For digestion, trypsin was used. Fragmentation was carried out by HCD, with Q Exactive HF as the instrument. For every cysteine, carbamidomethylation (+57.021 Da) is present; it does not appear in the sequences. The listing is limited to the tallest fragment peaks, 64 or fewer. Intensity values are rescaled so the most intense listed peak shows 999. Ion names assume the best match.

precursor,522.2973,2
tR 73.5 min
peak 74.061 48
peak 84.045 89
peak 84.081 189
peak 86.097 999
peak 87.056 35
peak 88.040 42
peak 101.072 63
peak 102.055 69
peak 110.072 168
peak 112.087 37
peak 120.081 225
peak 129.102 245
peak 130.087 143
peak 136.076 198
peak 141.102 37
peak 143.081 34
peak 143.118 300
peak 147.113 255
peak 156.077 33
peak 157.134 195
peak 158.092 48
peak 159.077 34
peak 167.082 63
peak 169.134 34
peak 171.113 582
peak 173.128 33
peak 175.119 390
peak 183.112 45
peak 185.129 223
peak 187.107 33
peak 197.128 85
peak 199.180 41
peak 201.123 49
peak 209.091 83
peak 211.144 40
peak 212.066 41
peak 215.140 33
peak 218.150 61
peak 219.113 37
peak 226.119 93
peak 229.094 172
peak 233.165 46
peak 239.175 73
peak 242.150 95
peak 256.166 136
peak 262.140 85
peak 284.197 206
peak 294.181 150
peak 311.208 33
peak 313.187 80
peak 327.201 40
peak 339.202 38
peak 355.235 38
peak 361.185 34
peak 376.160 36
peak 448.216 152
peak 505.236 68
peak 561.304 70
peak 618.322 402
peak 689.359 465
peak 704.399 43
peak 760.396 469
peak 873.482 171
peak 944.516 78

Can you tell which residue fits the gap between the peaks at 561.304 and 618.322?
A residue mass of 57.021, that of glycine (G), matches the observed gap of 57.018.

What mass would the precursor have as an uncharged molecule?
Take the m/z, subtract 1.00728, multiply what remains by 2, and you get 1042.580 Da.

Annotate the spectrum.
  86.097 L/I immonium
  88.040 D immonium
  112.087 R-NH3 immonium
  143.081 int AA
  143.118 a2
  157.134 int AL-CO
  158.092 y1-NH3
  159.077 int SA
  171.113 b2
  173.128 int LS-CO
  175.119 y1
  183.112 int LS-H2O
  185.129 int AL
  201.123 int LS
  242.150 int AGL
  256.166 int ALA
  284.197 b3
  313.187 int LAAG
  327.201 int ALAA
  355.235 b4
  361.185 y3
  448.216 y4
  561.304 y5
  618.322 y6
  689.359 y7
  760.396 y8
  873.482 y9
  944.516 y10

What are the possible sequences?
- VALAAGLSADR [secure, 99%]